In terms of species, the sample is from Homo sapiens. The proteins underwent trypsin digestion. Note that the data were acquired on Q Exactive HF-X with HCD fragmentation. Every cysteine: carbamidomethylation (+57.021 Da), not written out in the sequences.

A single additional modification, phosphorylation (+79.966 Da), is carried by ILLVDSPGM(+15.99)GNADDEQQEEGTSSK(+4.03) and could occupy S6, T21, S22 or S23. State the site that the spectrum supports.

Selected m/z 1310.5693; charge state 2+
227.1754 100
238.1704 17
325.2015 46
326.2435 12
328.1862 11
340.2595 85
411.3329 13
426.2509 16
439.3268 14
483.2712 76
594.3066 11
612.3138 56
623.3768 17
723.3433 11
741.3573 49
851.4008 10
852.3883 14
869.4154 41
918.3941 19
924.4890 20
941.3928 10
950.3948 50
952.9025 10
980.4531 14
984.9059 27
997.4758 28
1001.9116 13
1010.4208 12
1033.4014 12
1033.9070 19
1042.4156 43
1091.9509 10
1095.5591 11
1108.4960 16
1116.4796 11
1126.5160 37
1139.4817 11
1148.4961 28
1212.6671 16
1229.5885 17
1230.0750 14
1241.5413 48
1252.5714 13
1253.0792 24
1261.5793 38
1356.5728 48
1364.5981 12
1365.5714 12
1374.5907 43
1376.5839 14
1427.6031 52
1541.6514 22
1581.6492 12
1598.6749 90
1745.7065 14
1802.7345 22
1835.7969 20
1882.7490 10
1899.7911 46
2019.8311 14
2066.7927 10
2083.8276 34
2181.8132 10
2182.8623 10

The ion evidence from y5 at 483.2712, y6 at 612.3138 and y15 at 1598.6749 matches a modified S6 and not a modification on T21. A fit to y5 at 483.2712, y6 at 612.3138 and y15 at 1598.6749 is obtained with S6 and not with S22. The signal assigned to y5 at 483.2712, y6 at 612.3138 and y15 at 1598.6749 is compatible with S6 and not with S23. Modification site S6, peptide ILLVDS(+79.97)PGM(+15.99)GNADDEQQEEGTSSK(+4.03).

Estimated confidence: near certain
Peak identities: 227.1754: b2, 238.1704: y2, 325.2015: y3, 326.2435: int. LLV, 328.1862: int. LVD, 340.2595: b3, 411.3329: a4, 426.2509: y4, 439.3268: b4, 483.2712: y5, 594.3066: y6-H2O, 612.3138: y6, 623.3768: b6-H3PO4, 723.3433: y7-H2O, 741.3573: y7, 851.4008: y8-H2O, 852.3883: y8-NH3, 869.4154: y8, 918.3941: y18-CH4SO++, 924.4890: b9-H3PO4, 941.3928: y18-H2O++, 950.3948: y18++, 980.4531: y9-NH3, 984.9059: y19-H3PO4++, 997.4758: y9, 1042.4156: y20-H3PO4++, 1091.9509: y21-H3PO4++, 1095.5591: b11-H3PO4, 1108.4960: y10-H2O, 1126.5160: y10, 1148.4961: y22-H3PO4++, 1241.5413: y11, 1261.5793: prec-H3PO4++, 1356.5728: y12, 1427.6031: y13, 1541.6514: y14, 1581.6492: y15-NH3, 1598.6749: y15, 1745.7065: y16, 1802.7345: y17, 1882.7490: y18-NH3, 1899.7911: y18, 2066.7927: y19, 2083.8276: y20-H3PO4, 2181.8132: y20